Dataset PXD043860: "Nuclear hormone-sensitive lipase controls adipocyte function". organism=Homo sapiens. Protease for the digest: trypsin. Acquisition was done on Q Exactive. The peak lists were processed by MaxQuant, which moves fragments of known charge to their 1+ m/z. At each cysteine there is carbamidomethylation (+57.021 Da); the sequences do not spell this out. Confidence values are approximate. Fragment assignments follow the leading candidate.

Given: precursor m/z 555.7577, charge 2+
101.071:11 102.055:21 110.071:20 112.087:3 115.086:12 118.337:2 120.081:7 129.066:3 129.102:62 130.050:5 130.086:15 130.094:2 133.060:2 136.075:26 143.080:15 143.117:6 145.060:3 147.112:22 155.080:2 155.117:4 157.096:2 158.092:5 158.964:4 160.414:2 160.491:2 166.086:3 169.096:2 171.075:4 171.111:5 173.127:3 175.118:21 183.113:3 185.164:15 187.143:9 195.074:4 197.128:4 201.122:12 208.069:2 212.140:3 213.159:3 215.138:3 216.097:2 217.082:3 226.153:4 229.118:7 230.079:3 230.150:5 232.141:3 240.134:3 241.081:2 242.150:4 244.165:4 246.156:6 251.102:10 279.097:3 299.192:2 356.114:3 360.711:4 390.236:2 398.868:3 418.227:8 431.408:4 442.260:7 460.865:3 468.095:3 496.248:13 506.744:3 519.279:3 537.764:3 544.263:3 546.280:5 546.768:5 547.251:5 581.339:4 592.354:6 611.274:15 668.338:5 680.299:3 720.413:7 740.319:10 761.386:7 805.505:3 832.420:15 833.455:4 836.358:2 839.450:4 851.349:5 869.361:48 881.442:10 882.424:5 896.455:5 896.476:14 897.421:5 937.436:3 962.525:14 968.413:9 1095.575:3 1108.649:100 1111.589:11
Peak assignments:
175.118 → y1
496.248 → y4
611.274 → y5
740.319 → y6
869.361 → y7
968.413 → y8
143.080 → b2
242.150 → b3
158.092 → y1-NH3
851.349 → y7-H2O
115.086 → a2
102.055 → E immonium
112.087 → R-NH3 immonium
136.075 → Y immonium
Rank 1: AAVEEDAYSR
How sure: 99%
Elemental formula: C46H71N13O19 | Matched intensity: 26% | Cleavages seen: 6 of 9 | Protein match: Oxysterol-binding protein-related protein 5 (OSBPL5, Q9H0X9) | Protein positions: 416-425 | Taxon: Homo sapiens